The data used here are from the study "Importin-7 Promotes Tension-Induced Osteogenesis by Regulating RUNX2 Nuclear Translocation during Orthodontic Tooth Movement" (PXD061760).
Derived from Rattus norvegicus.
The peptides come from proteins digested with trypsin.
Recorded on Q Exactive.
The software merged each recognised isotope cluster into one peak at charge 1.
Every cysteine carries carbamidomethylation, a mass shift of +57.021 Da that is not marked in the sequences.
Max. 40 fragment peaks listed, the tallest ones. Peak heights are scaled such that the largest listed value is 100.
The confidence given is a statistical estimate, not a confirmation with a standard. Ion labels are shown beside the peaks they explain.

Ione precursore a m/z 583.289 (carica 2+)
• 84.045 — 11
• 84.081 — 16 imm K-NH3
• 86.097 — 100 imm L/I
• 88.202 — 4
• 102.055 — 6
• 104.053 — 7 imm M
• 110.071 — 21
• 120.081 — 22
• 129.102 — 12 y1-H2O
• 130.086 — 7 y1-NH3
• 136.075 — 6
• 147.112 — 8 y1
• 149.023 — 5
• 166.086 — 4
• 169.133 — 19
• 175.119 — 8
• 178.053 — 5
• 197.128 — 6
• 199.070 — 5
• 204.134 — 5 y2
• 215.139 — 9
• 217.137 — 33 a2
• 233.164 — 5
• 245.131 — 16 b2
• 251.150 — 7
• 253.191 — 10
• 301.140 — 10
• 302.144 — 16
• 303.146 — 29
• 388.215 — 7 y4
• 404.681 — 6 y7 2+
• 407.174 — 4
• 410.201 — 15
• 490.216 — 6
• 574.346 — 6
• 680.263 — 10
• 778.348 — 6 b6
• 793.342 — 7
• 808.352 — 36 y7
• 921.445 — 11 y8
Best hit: IMLPWDPSGK with a sodium ion in place of a proton (+21.982 Da) (unlocalised)
Conf.: 0.90
Runners-up: n/a